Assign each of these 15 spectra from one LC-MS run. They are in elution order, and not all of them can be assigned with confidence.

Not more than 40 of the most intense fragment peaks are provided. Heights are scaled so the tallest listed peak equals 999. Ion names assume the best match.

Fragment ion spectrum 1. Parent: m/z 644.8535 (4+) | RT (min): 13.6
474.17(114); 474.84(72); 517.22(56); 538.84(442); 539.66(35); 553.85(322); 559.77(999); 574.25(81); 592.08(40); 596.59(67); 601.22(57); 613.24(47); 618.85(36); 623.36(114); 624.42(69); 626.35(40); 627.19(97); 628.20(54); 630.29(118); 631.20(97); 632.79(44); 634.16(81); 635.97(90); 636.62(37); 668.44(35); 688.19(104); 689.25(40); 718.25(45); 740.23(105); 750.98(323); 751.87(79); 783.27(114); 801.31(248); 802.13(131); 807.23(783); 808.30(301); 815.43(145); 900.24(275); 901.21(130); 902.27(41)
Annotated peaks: y10^3 (559.77) | y7^2 (538.84) | b9^2 (750.98) | b6 (900.24) | b10^2 (815.43) | b6 13C (901.21) | y12^3 (630.29) | y6^2 (474.17) | y15^3 (740.23) | b4 (688.19) | b3 (574.25) | b4 13C (689.25)
Potential peptides:
1. [TMT6plex]-ESQNPDQK[TMT6plex]DETNSIK[TMT6plex]R (98%)
Monoisotopic mass: 2575.3810 Da
Error: +1.5 ppm
Matched intensity: 47%
Protein's organism: Homo sapiens
Observed mass: 2575.385 Da

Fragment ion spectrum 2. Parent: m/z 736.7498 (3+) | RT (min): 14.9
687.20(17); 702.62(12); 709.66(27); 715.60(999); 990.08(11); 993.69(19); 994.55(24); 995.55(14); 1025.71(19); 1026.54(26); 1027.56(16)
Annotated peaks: none made
Potential peptides:
1. [TMT6plex]-AQM[Oxidation]ASAGQGK[TMT6plex]EEAVK[TMT6plex] (60%)
Observed mass: 2207.228 Da

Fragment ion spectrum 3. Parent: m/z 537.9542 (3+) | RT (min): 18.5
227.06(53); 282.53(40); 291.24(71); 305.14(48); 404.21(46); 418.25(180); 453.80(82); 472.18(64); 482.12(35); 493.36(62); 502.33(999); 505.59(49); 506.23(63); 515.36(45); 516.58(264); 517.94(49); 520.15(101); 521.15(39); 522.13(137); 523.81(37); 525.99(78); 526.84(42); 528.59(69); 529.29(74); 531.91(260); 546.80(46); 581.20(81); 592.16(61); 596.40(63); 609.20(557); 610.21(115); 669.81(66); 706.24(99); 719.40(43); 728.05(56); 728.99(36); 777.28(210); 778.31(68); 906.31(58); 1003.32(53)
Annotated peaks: y9^2 (502.33) | b3 (609.20) | precursor-H2O^3 (531.91) | y7 (777.28) | b5^2 (418.25) | b3 13C (610.21) | y4 (520.15) | y6 or b4 (706.24) | y8^2 or b6^2 (453.80) | a3 (581.20) | y7 13C (778.31) | b10^2 (669.81) | b2 (472.18) | b9^2 (596.40) | b3-NH3 (592.16) | y9 (1003.32) | b3^2 (305.14) | b8^2 (546.80) | b11^2 (719.40) | y4 13C (521.15) | b7^2 (482.12)
Potential peptides:
1. [TMT6plex]-QNHPEAGEVFVR (99%)
Monoisotopic mass: 1610.8368 Da
Error: +2.5 ppm
Matched intensity: 71%
Protein's organism: Homo sapiens
Observed mass: 1610.841 Da

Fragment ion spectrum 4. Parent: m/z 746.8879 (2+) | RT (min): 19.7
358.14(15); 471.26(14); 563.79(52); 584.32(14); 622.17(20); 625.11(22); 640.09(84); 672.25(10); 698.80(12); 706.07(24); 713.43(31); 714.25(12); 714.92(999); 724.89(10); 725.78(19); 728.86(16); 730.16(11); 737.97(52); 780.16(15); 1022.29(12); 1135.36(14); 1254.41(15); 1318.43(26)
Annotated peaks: precursor-H2O^2 (737.97) | b4 (713.43) | b9 (1318.43) | b4 13C (714.25)
Potential peptides:
1. [TMT6plex]-QILETM[Oxidation]QNDR (90%)
Monoisotopic mass: 1491.7554 Da
Error: +3.9 ppm
Matched intensity: 8%
Protein's organism: Homo sapiens
Observed mass: 1491.761 Da

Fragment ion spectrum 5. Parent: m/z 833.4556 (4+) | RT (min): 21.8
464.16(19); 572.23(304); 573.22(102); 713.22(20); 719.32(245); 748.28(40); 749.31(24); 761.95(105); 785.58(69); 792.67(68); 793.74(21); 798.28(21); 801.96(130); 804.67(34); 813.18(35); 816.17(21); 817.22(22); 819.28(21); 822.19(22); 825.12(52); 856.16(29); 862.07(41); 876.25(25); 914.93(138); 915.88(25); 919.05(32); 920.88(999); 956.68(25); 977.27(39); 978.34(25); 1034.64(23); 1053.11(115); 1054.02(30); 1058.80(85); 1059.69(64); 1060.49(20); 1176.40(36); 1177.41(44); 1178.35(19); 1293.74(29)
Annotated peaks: y21^3 (920.88) | b3 (572.23) | b13^3 (719.32) | b23^3 (1053.11) | b14^3 (761.95) | b3 13C (573.22) | y7 (748.28) | y9 (977.27) | y11 (1176.40) | y8 (876.25) | y9 13C (978.34) | y7 13C (749.31) | y4 (464.16)
Potential peptides:
1. [TMT6plex]-NIDPVK[TMT6plex]NK[TMT6plex]EINSDQATQGNISSDR (90%)
Monoisotopic mass: 3329.7784 Da
Error: +4.5 ppm
Matched intensity: 65%
Protein's organism: Homo sapiens
Observed mass: 3329.793 Da

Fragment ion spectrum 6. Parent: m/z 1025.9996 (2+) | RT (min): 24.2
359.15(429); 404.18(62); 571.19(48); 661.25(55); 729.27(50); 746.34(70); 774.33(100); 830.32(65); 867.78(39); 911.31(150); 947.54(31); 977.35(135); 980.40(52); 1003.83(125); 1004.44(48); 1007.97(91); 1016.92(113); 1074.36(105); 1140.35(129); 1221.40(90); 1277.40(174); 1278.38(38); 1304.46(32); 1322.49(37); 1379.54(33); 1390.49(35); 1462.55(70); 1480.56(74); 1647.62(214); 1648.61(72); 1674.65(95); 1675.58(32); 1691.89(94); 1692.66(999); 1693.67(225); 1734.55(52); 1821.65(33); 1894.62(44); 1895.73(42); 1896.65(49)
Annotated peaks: b13 (1692.66) | y3 (359.15) | b13 13C (1693.67) | y14 (1647.62) | y11 (1277.40) | b6 (911.31) | y9 (977.35) | y10 (1140.35) | precursor-H2O^2 (1016.92) | b7 (1074.36) | b5 (774.33) | b13-H2O (1674.65) | b8 (1221.40) | b11 (1480.56) | y14 13C (1648.61) | b11-H2O (1462.55) | a5 (746.34) | y8 (830.32) | b2 (404.18) | b4 (661.25) | y15 (1734.55) | y7 (729.27) | y5 (571.19) | y15^2 (867.78) | y11 13C (1278.38) | b9 (1322.49) | y12 (1390.49) | b10 (1379.54) | b13-H2O 13C (1675.58) | b9-H2O (1304.46)
Potential peptides:
1. [TMT6plex]-SSPC[Carbamidomethyl]IHYFTGTPDPSR (99%)
Monoisotopic mass: 2049.9781 Da
Error: +3.2 ppm
Matched intensity: 86%
Protein's organism: Homo sapiens
Observed mass: 2049.985 Da

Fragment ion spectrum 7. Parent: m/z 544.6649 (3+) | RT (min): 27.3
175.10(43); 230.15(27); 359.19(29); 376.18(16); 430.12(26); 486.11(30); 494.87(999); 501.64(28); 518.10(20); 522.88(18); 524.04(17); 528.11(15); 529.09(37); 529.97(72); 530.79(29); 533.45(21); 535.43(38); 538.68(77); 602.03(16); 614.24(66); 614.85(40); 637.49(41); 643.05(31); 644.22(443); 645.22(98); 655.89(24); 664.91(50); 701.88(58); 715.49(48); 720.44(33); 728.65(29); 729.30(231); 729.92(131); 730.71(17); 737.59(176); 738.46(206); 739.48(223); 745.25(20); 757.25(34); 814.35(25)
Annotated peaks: y6^2 (494.87) | b4 (644.22) | b9^2 (729.30) | b4 13C (645.22) | b7^2 (614.24) | b8^2 (664.91) | y1 (175.10) | y9^2 (637.49) | b3 (529.09) | b5 (757.25) | b1 (359.19) | b2 (430.12)
Potential peptides:
1. [TMT6plex]-EAVDILK[TMT6plex]TER (99%)
Monoisotopic mass: 1630.9660 Da
Error: +4.2 ppm
Matched intensity: 59%
Protein's organism: Homo sapiens
Observed mass: 1630.973 Da

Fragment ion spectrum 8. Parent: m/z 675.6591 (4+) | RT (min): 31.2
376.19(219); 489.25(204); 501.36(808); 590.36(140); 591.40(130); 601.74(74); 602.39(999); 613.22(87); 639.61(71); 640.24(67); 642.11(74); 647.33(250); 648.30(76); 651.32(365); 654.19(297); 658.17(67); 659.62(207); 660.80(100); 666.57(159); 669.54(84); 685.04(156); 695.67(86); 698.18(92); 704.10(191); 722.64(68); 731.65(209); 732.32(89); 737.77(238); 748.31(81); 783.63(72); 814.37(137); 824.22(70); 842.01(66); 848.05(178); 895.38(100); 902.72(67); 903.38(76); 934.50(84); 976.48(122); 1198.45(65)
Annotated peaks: b10^3 (602.39) | b11^3 (651.32) | y4 (647.33) | b14^3 (737.77) | y1 (376.19) | y2 (489.25) | b13^3 (704.10) | b12^3 or b6-H2O^2 (685.04) | y3 (590.36) | b11^2 (976.48) | y6 (895.38) | y5 (748.31) | y9 (1198.45)
Potential peptides:
1. [TMT6plex]-K[TMT6plex]LSEK[TMT6plex]LDSTDFTGTIK[TMT6plex] (90%)
Monoisotopic mass: 2698.5928 Da
Error: +5.4 ppm
Matched intensity: 47%
Protein's organism: Homo sapiens
Observed mass: 2698.607 Da

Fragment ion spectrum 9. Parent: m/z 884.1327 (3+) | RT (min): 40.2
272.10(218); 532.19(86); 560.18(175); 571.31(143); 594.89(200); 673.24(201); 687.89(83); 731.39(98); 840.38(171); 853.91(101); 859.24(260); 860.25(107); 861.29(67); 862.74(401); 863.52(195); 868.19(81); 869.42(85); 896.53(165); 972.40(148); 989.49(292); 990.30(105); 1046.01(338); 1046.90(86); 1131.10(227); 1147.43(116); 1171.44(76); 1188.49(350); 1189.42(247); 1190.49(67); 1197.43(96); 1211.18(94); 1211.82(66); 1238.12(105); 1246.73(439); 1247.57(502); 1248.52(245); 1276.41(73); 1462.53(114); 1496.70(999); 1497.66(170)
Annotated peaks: y8 (1188.49) | y16^2 (1046.01) | y15^2 (989.49) | b6 (859.24) | y18^2 (1131.10) | b4 (673.24) | y8^2 (594.89) | b3 (560.18) | y12^2 (840.38) | y13^2 (896.53) | b7 (972.40) | b11 (1462.53) | b6 13C (860.25) | y10^2 (731.39) | y2 (532.19) | y9^2 (687.89) | b10 (1276.41)
Potential peptides:
1. [TMT6plex]-C[Carbamidomethyl]GIIGEIGC[Carbamidomethyl]SWPLTESERK[TMT6plex] (99%)
Monoisotopic mass: 2649.3660 Da
Error: +3.9 ppm
Matched intensity: 40%
Protein's organism: Homo sapiens
Observed mass: 2649.376 Da

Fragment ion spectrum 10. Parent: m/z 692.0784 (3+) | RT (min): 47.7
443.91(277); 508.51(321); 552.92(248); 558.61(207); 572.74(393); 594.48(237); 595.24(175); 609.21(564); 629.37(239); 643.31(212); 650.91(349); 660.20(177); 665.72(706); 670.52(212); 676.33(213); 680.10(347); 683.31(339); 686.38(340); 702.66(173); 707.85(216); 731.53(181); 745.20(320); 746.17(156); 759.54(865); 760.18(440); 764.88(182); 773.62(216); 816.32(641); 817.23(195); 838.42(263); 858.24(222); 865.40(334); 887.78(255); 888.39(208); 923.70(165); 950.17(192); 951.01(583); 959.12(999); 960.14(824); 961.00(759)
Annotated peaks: b9^2 (759.54) | b12^2 (951.01) | b6^2 (572.74) | precursor-H2O^3 (686.38) | y12^2 (865.40) | b5^2 (508.51) | b4^2 (443.91) | b7^2 (629.37) | y5 (670.52)
Potential peptides:
1. [TMT6plex]-DIK[TMT6plex]AEELFLWVPR (99%)
Monoisotopic mass: 2073.2028 Da
Error: +5.1 ppm
Matched intensity: 26%
Protein's organism: Homo sapiens
Observed mass: 2073.213 Da

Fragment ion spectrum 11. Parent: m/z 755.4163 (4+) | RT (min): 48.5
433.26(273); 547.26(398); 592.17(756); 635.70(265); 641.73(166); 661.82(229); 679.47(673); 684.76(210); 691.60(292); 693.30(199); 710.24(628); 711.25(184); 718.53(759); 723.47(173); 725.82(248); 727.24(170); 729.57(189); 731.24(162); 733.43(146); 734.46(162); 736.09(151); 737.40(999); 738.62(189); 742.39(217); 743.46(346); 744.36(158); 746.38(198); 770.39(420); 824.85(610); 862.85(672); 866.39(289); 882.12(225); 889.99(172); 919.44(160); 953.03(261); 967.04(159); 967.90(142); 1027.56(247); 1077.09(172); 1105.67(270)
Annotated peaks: b4 (737.40) | b17^3 (718.53) | y9^2 (592.17) | b21^3 (862.85) | y4 (710.24) | b20^3 (824.85) | b19^3 (770.39) | y3 (547.26) | y6 (866.39) | y2 (433.26) | b18^2 (1105.67) | b15-H2O^2 or y16-H2O^2 (953.03) | b16^2 (1027.56) | y4-NH3 (693.30) | y4 13C (711.25) | b17^2 (1077.09) | b13^2 (889.99) | y12^2 (736.09)
Potential peptides:
1. [TMT6plex]-THLRDMIILPEMVGSMVGVYNGK[TMT6plex] (99%)
Monoisotopic mass: 3017.6270 Da
Error: +3.0 ppm
Matched intensity: 60%
Protein's organism: Homo sapiens
Observed mass: 3017.636 Da

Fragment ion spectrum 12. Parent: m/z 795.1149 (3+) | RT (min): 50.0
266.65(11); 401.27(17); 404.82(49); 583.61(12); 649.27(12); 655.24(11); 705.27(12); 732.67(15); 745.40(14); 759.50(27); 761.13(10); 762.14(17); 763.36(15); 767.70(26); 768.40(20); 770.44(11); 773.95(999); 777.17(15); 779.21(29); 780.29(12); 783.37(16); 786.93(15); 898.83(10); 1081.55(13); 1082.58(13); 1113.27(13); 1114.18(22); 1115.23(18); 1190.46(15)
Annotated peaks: y4^2 (404.82)
Potential peptides:
1. [TMT6plex]-ALLQM[Oxidation]VQQFGVDFEK[TMT6plex]R (60%)
Observed mass: 2382.323 Da

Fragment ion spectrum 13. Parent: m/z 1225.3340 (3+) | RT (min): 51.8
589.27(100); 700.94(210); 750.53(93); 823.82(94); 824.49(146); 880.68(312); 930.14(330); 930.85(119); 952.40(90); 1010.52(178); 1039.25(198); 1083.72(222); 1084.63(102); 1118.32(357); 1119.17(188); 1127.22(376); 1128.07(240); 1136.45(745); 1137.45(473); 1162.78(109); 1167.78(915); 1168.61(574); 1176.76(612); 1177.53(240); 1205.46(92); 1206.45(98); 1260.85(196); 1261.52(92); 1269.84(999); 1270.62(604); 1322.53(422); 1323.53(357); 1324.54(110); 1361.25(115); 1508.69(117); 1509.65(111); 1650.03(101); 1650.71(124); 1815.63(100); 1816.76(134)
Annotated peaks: b20^2 (1269.84) | y8 (1136.45) | b18^2 (1176.76) | y10 (1322.53) | b17^2 (1127.22) | y10 13C (1323.53) | b14^2 (930.14) | b13^2 (880.68) | b16^2 (1083.72) | b10^2 (700.94) | y7 (1039.25) | b15^2 (1010.52) | y14 13C (1816.76) | y12 (1508.69) | y12 13C (1509.65) | b27^2 (1650.03) | y14 (1815.63) | y3 (589.27) | y9-NH3 (1206.45) | b12^2 (823.82) | b11^2 (750.53) | y9-H2O (1205.46) | y6 (952.40)
Potential peptides:
1. [TMT6plex]-LRPLSYPQTDVFLVC[Carbamidomethyl]FSVVSPSSFENVK[TMT6plex] (99%)
Monoisotopic mass: 3672.9631 Da
Error: +4.6 ppm
Matched intensity: 56%
Protein's organism: Homo sapiens
Observed mass: 3672.980 Da

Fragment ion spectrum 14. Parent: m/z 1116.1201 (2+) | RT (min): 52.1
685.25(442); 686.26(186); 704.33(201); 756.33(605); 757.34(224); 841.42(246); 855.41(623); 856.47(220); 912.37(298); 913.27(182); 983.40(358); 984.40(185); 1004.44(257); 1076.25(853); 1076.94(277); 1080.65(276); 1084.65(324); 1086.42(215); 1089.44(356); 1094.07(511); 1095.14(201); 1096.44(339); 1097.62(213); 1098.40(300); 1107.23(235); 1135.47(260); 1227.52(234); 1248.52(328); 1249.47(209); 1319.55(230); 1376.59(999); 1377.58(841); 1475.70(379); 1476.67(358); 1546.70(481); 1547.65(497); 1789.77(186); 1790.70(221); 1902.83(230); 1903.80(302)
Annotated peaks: y12 (1376.59) | y12 13C (1377.58) | b6 (855.41) | b5 (756.33) | y14 13C (1547.65) | y14 (1546.70) | b4 (685.25) | y13 (1475.70) | b8 (983.40) | y13 13C (1476.67) | b9 (1096.44) | y10 (1248.52) | y17 13C (1903.80) | b7 (912.37) | y9 (1135.47) | y8 (1004.44) | y7 (841.42) | precursor-H2O^2 (1107.23) | b10 (1227.52) | y11 (1319.55) | y17 (1902.83) | b5 13C (757.34) | y16 13C (1790.70) | b6 13C (856.47) | b9 13C (1097.62) | y10 13C (1249.47) | y6 (704.33) | y16 (1789.77) | b8 13C (984.40) | b7 13C (913.27)
Potential peptides:
1. [TMT6plex]-VLNEAVGALMYHTITLTR (90%)
Monoisotopic mass: 2230.2347 Da
Error: -4.0 ppm
Matched intensity: 75%
Protein's organism: Homo sapiens
Observed mass: 2230.226 Da

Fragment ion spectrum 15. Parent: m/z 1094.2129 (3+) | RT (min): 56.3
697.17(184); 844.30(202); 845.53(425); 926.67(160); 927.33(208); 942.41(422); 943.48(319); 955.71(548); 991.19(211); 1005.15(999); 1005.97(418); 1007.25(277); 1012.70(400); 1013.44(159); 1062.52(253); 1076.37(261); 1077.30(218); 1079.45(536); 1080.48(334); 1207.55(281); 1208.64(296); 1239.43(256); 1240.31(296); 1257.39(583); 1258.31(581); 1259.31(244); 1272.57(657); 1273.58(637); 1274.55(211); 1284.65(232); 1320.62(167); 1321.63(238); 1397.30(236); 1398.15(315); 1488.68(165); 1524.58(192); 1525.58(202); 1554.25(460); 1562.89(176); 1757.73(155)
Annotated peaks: b8 (1257.39) | b8 13C (1258.31) | y9 (1079.45) | b24^2 (1554.25) | y8 (942.41) | y17^2 (1012.70) | y9 13C (1080.48) | y8 13C (943.48) | y10 (1207.55) | b6 (1007.25) | b7-H2O (1076.37) | b8-H2O (1239.43) | y9-NH3 (1062.52) | b21^2 (1397.30) | b7-H2O 13C (1077.30) | b5 (844.30) | b11 13C (1525.58) | b11 (1524.58) | b4 (697.17) | y11 (1320.62)
Potential peptides:
1. [TMT6plex]-GC[Carbamidomethyl]SYFYSYPAVC[Carbamidomethyl]EFLQHNNLLSILR (90%)
Monoisotopic mass: 3279.6048 Da
Error: +3.7 ppm
Matched intensity: 49%
Protein's organism: Homo sapiens
Observed mass: 3279.617 Da

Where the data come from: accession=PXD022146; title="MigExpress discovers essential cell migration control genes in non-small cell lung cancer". The biological material was derived from Homo sapiens. Experimental condition: material: cultured cells (cell lysate); medium: RPMI with 10% FBS. For digestion, trypsin was used. Measured on Orbitrap Fusion Lumos (CID). Fragment masses are of low resolution, good to about 0.5 m/z.